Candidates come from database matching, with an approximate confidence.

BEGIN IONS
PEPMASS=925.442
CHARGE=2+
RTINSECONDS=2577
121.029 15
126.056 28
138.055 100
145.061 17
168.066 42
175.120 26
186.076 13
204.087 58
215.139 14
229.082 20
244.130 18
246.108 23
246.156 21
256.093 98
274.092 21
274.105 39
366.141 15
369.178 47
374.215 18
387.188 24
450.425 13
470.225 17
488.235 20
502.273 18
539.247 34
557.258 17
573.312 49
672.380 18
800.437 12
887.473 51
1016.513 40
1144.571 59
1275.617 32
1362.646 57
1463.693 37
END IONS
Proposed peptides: {"[+57.0215]-DTLTSMQESQVAQQAR": "70%"}
What each peak is: 175.120 y1 | 246.156 y2 | 374.215 y3 | 502.273 y4 | 573.312 y5 | 672.380 y6 | 800.437 y7 | 887.473 y8 | 1016.513 y9 | 1144.571 y10 | 1275.617 y11 | 1362.646 y12 | 1463.693 y13 | 274.105 b2 | 387.188 b3 | 488.235 b4 | 256.093 b2-H2O | 369.178 b3-H2O | 470.225 b4-H2O | 557.258 b5-H2O | 145.061 a1 | 246.108 a2 | 215.139 internal TL

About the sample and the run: The sample was obtained from Equus caballus. Recorded for this sample: material: synovial fluid; extract: ProteoMiner depleted. The enzyme used for digestion was trypsin. MS used: Q Exactive.